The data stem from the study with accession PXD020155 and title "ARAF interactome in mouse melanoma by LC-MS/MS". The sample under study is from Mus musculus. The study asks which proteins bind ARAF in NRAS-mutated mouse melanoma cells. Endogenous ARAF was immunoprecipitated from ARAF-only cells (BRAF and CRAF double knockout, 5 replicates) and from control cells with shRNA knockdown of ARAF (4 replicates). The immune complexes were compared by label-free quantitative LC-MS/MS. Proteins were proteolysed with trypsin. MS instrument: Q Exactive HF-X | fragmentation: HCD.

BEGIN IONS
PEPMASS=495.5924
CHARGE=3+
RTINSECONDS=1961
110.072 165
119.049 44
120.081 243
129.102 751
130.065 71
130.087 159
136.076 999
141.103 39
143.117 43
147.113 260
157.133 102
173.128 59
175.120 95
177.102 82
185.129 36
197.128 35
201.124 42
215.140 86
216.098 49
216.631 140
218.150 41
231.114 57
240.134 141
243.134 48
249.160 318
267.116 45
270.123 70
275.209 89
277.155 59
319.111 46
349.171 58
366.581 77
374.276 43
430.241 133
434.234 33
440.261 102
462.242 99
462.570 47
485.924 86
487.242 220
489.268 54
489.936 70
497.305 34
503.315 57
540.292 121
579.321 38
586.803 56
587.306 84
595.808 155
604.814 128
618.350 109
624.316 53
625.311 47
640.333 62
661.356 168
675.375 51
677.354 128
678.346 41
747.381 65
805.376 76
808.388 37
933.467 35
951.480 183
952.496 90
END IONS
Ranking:
#1 YLEKGFEDEVKK (99%)
Chemical formula: C68H105N15O22
Mass error: -0.3 ppm
Matched intensity: 56%
Backbone bonds with an ion: 10 of 11
Protein's organism: Mus musculus
Neutral mass: 1483.755 Da
Stretches of unproven order: G5-F6
Labelled peaks: {"imm. F": 120.08, "y1-H2O": 129.10, "y1-NH3": 130.09, "imm. Y": 136.08, "y1": 147.11, "internal LE-CO": 215.14, "internal LE": 243.13, "a2": 249.16, "y2": 275.21, "b2": 277.16, "y3": 374.28, "y4": 503.32, "y9 2+": 540.29, "y10-H2O 2+": 595.81, "y10 2+": 604.81, "y5": 618.35, "y11 2+": 661.36, "y6": 747.38, "y8-H2O": 933.47, "y8": 951.48}